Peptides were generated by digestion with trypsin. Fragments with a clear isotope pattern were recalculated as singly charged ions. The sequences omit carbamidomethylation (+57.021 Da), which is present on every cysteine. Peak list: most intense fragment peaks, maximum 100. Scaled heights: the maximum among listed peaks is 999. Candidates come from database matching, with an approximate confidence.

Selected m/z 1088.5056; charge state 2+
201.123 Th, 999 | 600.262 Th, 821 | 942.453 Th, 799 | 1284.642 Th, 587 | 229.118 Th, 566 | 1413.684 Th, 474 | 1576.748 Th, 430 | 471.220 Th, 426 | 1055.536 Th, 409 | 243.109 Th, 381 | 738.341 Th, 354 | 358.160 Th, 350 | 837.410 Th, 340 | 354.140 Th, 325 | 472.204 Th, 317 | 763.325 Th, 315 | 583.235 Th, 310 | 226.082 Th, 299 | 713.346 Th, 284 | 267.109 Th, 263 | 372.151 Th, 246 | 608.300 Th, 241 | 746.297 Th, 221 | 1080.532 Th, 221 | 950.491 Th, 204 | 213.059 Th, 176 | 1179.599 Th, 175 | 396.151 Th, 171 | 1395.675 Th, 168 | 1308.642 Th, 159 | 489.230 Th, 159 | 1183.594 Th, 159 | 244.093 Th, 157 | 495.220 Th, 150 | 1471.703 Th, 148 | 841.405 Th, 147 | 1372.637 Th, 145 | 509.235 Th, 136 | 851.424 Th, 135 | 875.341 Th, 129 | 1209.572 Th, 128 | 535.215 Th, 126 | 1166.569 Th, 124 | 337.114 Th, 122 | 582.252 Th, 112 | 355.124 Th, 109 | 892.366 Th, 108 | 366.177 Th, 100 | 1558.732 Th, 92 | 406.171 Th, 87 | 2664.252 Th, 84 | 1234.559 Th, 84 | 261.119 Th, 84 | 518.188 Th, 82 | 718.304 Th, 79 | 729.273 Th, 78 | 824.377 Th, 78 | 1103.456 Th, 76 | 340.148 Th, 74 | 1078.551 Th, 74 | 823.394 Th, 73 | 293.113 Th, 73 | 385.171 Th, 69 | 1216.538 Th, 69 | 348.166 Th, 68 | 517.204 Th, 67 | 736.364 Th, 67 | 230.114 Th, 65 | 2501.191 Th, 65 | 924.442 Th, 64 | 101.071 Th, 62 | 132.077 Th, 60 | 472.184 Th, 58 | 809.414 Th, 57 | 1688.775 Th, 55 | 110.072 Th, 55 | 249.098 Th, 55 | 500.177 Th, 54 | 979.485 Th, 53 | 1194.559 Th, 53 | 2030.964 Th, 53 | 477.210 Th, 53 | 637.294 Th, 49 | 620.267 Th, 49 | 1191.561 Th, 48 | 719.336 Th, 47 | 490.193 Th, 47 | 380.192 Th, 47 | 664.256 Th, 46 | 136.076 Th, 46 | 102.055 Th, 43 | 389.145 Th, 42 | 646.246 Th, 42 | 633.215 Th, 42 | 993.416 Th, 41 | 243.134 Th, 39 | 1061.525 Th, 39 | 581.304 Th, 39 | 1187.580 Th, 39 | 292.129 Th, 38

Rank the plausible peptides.
DIENQYETQITQIEHEVS [99%]

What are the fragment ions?
101.071 = imm Q; 102.055 = imm E; 110.072 = imm H; 136.076 = imm Y; 201.123 = a2; 226.082 = EN-H2O internal; 229.118 = b2; 230.114 = TQ internal; 243.109 = NQ internal; 243.134 = IE internal; 244.093 = EN internal; 249.098 = EH-H2O internal; 267.109 = EH internal; 292.129 = QY internal; 293.113 = YE internal; 340.148 = b3-H2O; 348.166 = HEV-H2O internal; 354.140 = ENQ-H2O internal; 358.160 = b3; 366.177 = HEV internal; 372.151 = ENQ internal; 380.192 = IEH internal; 396.151 = EHE internal; 406.171 = NQY internal; 471.220 = y4; 472.204 = b4; 495.220 = EHEV internal; 509.235 = IEHE internal; 535.215 = ENQY internal; 582.252 = b5-H2O; 583.235 = b5-NH3; 600.262 = b5; 713.346 = y6; 746.297 = b6-NH3; 763.325 = b6; 823.394 = y7-H2O; 824.377 = y7-NH3; 841.405 = y7; 875.341 = b7-NH3; 892.366 = b7; 924.442 = y8-H2O; 942.453 = y8; 993.416 = b8; 1055.536 = y9; 1103.456 = b9-H2O; 1166.569 = y10-NH3; 1183.594 = y10; 1216.538 = b10-H2O; 1234.559 = b10; 1284.642 = y11; 1395.675 = y12-H2O; 1413.684 = y12; 1558.732 = b13-H2O; 1576.748 = b13; 1688.775 = b14-NH3

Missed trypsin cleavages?
Missed cleavages: none.

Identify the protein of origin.
Keratin, type I cytoskeletal 9 (KRT9, P35527, Homo sapiens), residues 340 to 357.

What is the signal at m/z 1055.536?
Peak m/z 1055.536 -> y9: the last 9 residues (ITQIEHEVS), charge 1+.